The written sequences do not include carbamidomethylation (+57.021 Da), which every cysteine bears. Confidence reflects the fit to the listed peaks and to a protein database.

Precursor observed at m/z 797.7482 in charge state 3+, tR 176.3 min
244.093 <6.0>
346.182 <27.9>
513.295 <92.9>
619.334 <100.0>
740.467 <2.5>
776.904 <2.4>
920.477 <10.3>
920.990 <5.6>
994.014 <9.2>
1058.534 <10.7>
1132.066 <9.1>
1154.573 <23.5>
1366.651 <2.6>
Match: KFEFSSLVTDPDIRVPVDGNR
Certainty: 0.90
Formula: C106H167N29O34
Theoretical neutral mass: 2390.2230 Da
Error: -0.1 ppm
Share of listed intensity explained: 95%
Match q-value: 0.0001
Precursor neutral mass: 2390.223 Da
Residues the ladder does not order: S5-L7, V8-D10, P11-D12, I13-D18, G19-R21
Fragment assignments:
619.334  y11++
513.295  y9++
346.182  y3
1154.573  b10
1058.534  y19++
920.477  y17++
994.014  y18++
1132.066  y20++
1366.651  b12
776.904  y14++

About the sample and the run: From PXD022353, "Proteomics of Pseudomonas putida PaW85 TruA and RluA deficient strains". The sample under study is from Pseudomonas putida KT2440. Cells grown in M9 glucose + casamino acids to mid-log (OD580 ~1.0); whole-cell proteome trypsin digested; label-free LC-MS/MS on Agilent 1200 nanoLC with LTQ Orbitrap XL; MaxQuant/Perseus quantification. Sample details: strain: PaW85 (KT2440 isogenic); material: whole cells; genotype: rluA deletion; medium: M9 glucose + casamino acids; time: mid-log phase. Peptides were generated by digestion with trypsin. The peptides were measured on LTQ Orbitrap XL.